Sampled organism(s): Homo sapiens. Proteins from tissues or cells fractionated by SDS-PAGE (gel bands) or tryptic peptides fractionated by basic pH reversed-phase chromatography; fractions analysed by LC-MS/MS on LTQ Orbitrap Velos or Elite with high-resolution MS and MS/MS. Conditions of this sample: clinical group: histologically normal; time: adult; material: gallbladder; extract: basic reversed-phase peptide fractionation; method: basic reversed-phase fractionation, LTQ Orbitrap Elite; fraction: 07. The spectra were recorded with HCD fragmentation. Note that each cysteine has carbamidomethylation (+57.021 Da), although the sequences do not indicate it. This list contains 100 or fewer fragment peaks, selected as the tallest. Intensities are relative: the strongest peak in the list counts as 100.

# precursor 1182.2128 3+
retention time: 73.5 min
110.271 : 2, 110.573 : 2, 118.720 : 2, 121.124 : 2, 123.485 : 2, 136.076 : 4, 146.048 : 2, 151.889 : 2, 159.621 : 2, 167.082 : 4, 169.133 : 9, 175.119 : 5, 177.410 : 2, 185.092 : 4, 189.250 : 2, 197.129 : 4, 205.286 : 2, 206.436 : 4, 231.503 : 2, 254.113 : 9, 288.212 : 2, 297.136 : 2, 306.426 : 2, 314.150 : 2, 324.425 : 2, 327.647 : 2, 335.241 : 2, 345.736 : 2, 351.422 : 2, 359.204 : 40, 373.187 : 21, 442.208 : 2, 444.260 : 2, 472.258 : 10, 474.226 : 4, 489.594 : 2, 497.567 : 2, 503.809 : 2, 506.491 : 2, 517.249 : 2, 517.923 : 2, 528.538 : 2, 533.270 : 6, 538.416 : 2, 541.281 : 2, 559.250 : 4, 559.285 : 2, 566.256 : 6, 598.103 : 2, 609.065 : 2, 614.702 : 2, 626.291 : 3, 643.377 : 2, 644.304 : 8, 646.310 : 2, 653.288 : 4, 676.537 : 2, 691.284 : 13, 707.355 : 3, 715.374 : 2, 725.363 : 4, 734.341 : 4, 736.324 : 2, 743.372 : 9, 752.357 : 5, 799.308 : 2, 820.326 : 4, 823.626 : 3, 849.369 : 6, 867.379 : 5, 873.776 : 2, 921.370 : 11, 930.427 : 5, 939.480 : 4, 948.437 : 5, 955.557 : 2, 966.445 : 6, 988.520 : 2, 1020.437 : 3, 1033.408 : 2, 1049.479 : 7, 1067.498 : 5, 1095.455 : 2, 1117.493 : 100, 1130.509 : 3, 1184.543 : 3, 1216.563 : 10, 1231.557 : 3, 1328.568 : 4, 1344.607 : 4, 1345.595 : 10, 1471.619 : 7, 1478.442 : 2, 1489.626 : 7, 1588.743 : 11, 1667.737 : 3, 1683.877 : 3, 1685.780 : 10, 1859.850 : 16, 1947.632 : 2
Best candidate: EEGLHSVDVTYDGSPVPSSPFQVPVTEGCDPSR (0.99)
PTMs: only the fixed ones
Molecular formula: C152H230N40O56S
From protein: Filamin-A (FLNA, P21333)
Species: Homo sapiens
Residues whose order the peaks leave open: E1-H5, Y11-D12, G13-S14, P15-V16, P17-S19, P20-F21, G28-C29, P31-S32
Ion assignments: 136.08 = imm Y, 167.08 = internal-SP-H2O, 169.13 = internal-PV-CO, 175.12 = y1+, 185.09 = internal-SP, 197.13 = internal-PV, 359.20 = y3+, 373.19 = internal-PFQ, 472.26 = internal-PFQV, 474.23 = y4+, 559.25 = y10++, 566.26 = b5+, 644.30 = internal-PSSPFQ, 653.29 = b6+, 691.28 = y6+, 734.34 = b7-H2O+, 736.32 = b14-H2O++, 752.36 = b7+, 820.33 = y7+, 849.37 = b8-H2O+, 867.38 = b8+, 921.37 = y8+, 930.43 = y17++, 948.44 = b9-H2O+, 966.45 = b9+, 1020.44 = y9+, 1049.48 = b10-H2O+, 1067.50 = b10+, 1117.49 = y10+, 1216.56 = y11+, 1344.61 = y12+, 1345.60 = b12+, 1471.62 = b14-H2O+, 1489.63 = b14+, 1588.74 = y14+, 1667.74 = b16-H2O+, 1685.78 = b16+, 1859.85 = y17+